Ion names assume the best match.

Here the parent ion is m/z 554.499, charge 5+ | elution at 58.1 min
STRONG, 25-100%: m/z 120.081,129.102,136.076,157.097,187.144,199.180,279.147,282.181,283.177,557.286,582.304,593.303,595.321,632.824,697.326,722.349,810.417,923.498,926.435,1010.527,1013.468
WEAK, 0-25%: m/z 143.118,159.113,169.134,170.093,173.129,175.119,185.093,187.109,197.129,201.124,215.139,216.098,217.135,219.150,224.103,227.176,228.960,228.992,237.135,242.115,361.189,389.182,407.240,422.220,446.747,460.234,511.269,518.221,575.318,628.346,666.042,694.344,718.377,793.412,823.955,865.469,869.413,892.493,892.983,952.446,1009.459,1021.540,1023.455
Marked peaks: y1 = 175.119, y4 = 460.234, y5 = 557.286, y5^2+ = 279.147, y6 = 694.344, y7 = 793.412, y8 = 892.493, y8^2+ = 446.747, y9 = 1021.540, y9^2+ = 511.269, y10^2+ = 575.318, y11^2+ = 632.824, y11^3+ = 422.220, y15^2+ = 823.955, y16^3+ = 595.321, y17^3+ = 628.346, y18^3+ = 666.042, b3 = 216.098, b25^3+ = 865.469, precursor^3+ = 923.498, int(LVHG) = 407.240
Possible peptides:
#1 GGTIEDSILVHGLVLDKEVVHPGMPR (very high, 99%)
Molecular formula: C122H202N34O37S; Calculated monoisotopic mass: 2767.4691 Da; Backbone bonds with an ion: 14 of 25; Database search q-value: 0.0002; Measured neutral mass: 2767.459 Da; Stretches of unproven order: G1-T3, I4-I8, G12-L15, G23-P25

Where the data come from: Conditions of this sample: organism: Metallosphaera javensis; material: whole cells; treatment: none (host monoculture). Proteins were proteolysed with trypsin. The instrument was Orbitrap Exploris 480, and the fragmentation method was HCD.